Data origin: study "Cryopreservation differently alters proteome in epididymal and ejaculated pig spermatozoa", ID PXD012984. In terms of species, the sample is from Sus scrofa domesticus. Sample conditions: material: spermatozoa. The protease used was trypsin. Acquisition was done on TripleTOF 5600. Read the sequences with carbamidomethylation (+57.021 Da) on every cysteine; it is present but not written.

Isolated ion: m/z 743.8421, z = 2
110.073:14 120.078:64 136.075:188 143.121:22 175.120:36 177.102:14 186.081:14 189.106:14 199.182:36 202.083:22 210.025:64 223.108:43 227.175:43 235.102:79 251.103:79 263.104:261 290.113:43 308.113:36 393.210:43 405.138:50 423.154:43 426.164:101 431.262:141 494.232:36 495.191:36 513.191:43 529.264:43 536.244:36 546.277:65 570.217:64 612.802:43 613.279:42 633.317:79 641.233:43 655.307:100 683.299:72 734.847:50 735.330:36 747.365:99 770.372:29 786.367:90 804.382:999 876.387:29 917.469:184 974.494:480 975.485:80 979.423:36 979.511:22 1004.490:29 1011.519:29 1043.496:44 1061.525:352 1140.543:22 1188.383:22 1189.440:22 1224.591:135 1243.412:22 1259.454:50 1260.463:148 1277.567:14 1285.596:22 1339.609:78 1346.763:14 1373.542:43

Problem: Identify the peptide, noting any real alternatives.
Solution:
1. FDYSGIGNSDGNLK, high

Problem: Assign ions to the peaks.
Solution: 120.08 F immonium | 136.08 Y immonium | 202.08 internal NS | 223.11 internal YS-CO | 251.10 internal YS | 263.10 b2 | 423.15 internal DYSG | 426.16 b3 | 431.26 y4 | 495.19 b4-H2O | 513.19 b4 | 529.26 y5-NH3 | 546.28 y5 | 570.22 b5 | 612.80 y12 2+ | 633.32 y6 | 655.31 a6 | 683.30 b6 | 734.85 parent-H2O 2+ | 735.33 parent-NH3 2+ | 747.37 y7 | 786.37 y8-H2O | 804.38 y8 | 917.47 y9 | 974.49 y10 | 1043.50 y11-H2O | 1061.53 y11 | 1224.59 y12 | 1339.61 y13

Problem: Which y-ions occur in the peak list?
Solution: y4, y5, y6, y7, y8, y9, y10, y11, y12 and y13.